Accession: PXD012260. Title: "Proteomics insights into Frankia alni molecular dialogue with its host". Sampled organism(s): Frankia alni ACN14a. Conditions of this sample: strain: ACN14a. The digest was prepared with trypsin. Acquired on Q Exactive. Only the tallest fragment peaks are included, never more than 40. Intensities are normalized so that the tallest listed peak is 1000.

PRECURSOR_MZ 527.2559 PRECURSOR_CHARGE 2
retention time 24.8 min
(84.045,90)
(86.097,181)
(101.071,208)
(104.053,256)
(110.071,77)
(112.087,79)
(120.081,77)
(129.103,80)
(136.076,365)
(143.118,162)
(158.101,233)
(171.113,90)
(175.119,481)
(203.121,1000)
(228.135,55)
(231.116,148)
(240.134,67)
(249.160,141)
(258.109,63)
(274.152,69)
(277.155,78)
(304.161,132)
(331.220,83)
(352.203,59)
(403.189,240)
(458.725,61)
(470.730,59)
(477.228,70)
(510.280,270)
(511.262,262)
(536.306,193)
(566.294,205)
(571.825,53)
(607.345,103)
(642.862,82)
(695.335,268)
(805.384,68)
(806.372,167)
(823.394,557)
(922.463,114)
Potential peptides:
* MVQEYVER 0.99
Molecular formula: C45H72N12O15S
Calculated mass: 1052.4961 Da
Cleavages seen: 6 of 7
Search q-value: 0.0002
From protein: glycogen phosphorylase (glgP, Q0RDG0)
Order not fixed by the main ion series: Y5-V6
Fragment ions: 84.05 E-H2O immonium; 101.07 Q immonium; 104.05 M immonium; 112.09 R-NH3 immonium; 136.08 Y immonium; 175.12 y1; 203.12 a2; 228.14 internal VQ; 231.12 b2; 258.11 internal QE; 304.16 y2; 566.29 y4; 695.34 y5; 805.38 y6-H2O; 806.37 y6-NH3; 823.39 y6; 922.46 y7